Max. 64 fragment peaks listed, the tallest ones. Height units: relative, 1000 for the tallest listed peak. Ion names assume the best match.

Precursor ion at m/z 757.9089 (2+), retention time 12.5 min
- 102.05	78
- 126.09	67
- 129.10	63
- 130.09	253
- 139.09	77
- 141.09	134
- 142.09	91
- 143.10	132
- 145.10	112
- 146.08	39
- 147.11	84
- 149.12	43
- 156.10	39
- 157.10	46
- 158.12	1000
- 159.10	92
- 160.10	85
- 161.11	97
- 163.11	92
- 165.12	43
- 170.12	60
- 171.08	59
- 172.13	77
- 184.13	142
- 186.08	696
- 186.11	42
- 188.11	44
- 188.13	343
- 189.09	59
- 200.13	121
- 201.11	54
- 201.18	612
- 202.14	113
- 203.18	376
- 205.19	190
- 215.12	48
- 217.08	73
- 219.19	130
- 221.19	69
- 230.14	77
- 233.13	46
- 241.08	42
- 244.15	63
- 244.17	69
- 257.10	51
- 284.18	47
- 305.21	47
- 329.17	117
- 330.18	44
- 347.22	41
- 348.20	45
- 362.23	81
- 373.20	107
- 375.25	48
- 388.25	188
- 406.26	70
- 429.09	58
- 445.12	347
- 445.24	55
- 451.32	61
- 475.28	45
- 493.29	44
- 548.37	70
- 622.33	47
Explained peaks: 102.05 immonium E, 406.26 b1, 548.37 y2, 451.32 y1, 305.21 whole tag, 622.33 b3, 475.28 b2-H2O, 493.29 b2
Likeliest peptide: [+304.2054]-TSEEDTPK[+304.2054] (good)
Molecular formula: C50[13C]14H107N15[15N]2O24
Monoisotopic mass: 1513.8085 Da
Explained intensity: 6%
Bond coverage: 5 of 7
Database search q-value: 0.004
Protein: Inhibitor of growth family, member 5 (Ing5, A0A8I6GKJ6)

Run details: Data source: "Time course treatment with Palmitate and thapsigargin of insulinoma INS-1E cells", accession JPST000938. The sample was taken from Rattus rattus. Conditions of this sample: material: INS-1E insulinoma cells; strain: INS-1E. Proteins were subjected to digestion with trypsin. Instrument = LTQ Orbitrap Velos; fragmentation = HCD.